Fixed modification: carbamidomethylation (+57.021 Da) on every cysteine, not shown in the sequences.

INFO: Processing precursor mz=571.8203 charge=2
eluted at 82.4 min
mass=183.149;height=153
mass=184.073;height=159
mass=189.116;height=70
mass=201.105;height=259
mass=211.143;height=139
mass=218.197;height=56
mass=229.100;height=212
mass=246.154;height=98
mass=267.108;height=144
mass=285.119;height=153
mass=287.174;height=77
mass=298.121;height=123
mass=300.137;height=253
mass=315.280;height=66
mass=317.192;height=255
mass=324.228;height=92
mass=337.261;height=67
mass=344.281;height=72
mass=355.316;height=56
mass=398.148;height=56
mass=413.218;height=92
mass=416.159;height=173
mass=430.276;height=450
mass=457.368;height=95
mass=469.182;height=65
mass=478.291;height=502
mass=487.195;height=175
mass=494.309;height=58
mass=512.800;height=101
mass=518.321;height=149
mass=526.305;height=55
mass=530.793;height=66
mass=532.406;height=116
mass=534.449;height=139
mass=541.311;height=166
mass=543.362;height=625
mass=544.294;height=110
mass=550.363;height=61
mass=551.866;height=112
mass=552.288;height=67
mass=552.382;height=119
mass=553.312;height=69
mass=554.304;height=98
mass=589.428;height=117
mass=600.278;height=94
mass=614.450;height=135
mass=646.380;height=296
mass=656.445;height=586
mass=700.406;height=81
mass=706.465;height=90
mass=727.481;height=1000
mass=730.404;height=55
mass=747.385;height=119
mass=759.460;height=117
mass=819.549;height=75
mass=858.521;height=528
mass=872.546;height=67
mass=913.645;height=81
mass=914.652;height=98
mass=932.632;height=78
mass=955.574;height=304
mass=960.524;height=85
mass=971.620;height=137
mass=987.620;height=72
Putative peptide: [+43.0058]-GSPMALLLAAR (0.99)
Modified residues: carbamylation on the N-terminus
Molecular formula: C49H87N15O14S
Calculated mass: 1141.6278 Da
Error: -1.5 ppm
Intensity explained: 59%
Protein match: Uncharacterized protein C6orf132 (C6orf132, Q5T0Z8)
Position in protein: 836-846
Taxon: Homo sapiens
Neutral mass: 1141.626 Da
Fragment assignments: 246.154 is y2; 317.192 is y3; 430.276 is y4; 543.362 is y5; 656.445 is y6; 727.481 is y7; 858.521 is y8; 955.574 is y9; 478.291 is y9++; 285.119 is b3; 416.159 is b4; 487.195 is b5; 600.278 is b6; 512.800 is y10-H2O++; 267.108 is b3-H2O; 398.148 is b4-H2O; 469.182 is b5-H2O; 201.105 is int(PM-CO); 229.100 is int(PM); 300.137 is int(PMA); 413.218 is int(PMAL); 526.305 is int(PMALL)

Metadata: Sample from Homo sapiens. Sample details: strain: BT-474; material: cultured breast cancer cells; extract: full proteome, hydrophilic strong anion exchange fractionation; fraction: 2. The peptides result from digestion with trypsin. Fragmentation type: HCD.